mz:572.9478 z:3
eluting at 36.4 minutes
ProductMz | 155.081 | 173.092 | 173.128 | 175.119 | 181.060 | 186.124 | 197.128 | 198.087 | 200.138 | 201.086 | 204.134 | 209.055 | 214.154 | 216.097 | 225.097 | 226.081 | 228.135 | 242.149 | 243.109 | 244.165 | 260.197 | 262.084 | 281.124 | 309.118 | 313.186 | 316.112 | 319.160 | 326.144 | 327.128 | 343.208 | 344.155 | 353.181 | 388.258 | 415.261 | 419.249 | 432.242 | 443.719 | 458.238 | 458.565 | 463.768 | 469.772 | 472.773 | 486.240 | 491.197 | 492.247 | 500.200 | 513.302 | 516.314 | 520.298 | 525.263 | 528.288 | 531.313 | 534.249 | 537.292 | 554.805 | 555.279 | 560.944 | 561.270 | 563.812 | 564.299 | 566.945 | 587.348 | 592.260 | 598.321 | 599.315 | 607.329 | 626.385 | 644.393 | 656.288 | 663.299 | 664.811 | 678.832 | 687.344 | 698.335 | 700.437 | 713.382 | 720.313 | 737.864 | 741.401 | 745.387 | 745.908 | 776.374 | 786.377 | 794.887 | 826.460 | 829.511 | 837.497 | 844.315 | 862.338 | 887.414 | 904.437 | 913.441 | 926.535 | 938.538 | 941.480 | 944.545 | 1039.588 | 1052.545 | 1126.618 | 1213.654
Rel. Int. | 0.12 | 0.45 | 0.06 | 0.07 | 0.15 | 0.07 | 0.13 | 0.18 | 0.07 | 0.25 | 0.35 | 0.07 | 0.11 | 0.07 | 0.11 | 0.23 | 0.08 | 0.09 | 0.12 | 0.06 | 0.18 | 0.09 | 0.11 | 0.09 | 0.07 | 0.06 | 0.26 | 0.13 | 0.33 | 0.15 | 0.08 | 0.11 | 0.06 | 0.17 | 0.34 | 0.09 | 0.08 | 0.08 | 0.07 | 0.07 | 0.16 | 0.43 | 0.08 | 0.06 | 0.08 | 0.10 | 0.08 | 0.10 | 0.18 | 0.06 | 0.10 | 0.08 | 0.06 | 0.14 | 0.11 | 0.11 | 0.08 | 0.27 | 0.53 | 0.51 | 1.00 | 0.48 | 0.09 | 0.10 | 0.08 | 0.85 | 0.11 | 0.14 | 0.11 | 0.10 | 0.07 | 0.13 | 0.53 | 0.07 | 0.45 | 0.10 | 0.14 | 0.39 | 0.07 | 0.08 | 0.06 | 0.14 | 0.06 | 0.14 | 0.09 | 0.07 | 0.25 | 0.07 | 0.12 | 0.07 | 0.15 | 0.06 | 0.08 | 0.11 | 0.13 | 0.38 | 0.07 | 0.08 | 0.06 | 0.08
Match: QNTC(+57.02)SSTTHLAQQLK (99%)
PTMs: carbamidomethylation on C4
Molecular formula: C69H117N23O26S
Calculated monoisotopic mass: 1715.8261 Da
Bond coverage: 13 of 14
Observed mass: 1715.822 Da
What each peak is:
198.087,internal NT-H2O
214.154,internal QL-CO
216.097,internal NT
225.097,b2-H2O
226.081,b2-NH3
242.149,internal QL
243.109,b2
260.197,y2
262.084,internal TC(+57.02)
313.186,internal LAQ
326.144,b3-H2O
327.128,b3-NH3
344.155,b3
388.258,y3
419.249,y7^2+
458.565,y12^3+
469.772,y8^2+
492.247,y13^3+
500.200,b9-H2O^2+
516.314,y4
520.298,y9^2+
554.805,y10-H2O^2+
563.812,y10^2+
566.945,prec-H2O^3+
587.348,y5
592.260,b11-H2O^2+
598.321,y11-H2O^2+
607.329,y11^2+
656.288,b12-H2O^2+
678.832,y12-NH3^2+
687.344,y12^2+
700.437,y6
720.313,b13-H2O^2+
737.864,y13^2+
786.377,y14-NH3^2+
794.887,y14^2+
837.497,y7
862.338,b8-H2O
938.538,y8
1039.588,y9
1126.618,y10
1213.654,y11

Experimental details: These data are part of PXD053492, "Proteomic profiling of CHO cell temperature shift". The sample was obtained from Cricetulus griseus. Sample details: strain: CHO-K1 (monoclonal antibody producing); material: cells; medium: SFM-II; treatment: temperature shift to 31 °C. Digested with trypsin. Fragmentation by HCD; spectra measured on Orbitrap Eclipse.